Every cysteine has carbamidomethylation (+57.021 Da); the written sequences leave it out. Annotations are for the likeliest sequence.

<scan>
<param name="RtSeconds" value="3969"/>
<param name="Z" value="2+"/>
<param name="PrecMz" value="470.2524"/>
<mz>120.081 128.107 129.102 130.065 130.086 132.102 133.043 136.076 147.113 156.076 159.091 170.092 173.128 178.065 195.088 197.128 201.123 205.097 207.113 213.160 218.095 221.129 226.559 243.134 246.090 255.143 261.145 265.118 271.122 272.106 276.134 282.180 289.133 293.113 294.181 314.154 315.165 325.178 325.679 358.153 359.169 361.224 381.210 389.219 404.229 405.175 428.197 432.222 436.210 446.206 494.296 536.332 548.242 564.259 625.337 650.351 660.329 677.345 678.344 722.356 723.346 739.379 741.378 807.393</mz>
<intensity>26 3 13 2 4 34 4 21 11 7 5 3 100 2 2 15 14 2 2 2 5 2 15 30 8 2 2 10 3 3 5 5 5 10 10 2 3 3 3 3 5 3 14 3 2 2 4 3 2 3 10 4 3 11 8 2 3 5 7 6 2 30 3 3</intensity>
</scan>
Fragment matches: 147.113: y1; 294.181: y2; 381.210: y3; 494.296: y4; 625.337: y5; 739.379: y6; 201.123: b2; 315.165: b3; 446.206: b4; 129.102: y1-H2O; 130.086: y1-NH3; 722.356: y6-NH3; 428.197: b4-H2O; 173.128: a2; 218.095: internal NM-CO; 246.090: internal NM; 120.081: immonium F
Sequence: SLNMLSFK, firm, 99%
Modified residues: none
Molecular formula: C42H70N10O12S
Theoretical neutral mass: 938.4895 Da
Precursor error: +0.8 ppm
Backbone bonds with an ion: 6 of 7
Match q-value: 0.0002
Protein's organism: Fervidobacterium pennivorans

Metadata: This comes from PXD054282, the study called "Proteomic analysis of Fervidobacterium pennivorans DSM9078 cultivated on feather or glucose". Source organism: Fervidobacterium pennivorans DSM 9078. Sample conditions: strain: DSM 9078; genome: CP003260. Digestion was done with trypsin. Which instrument? Orbitrap Exploris 480.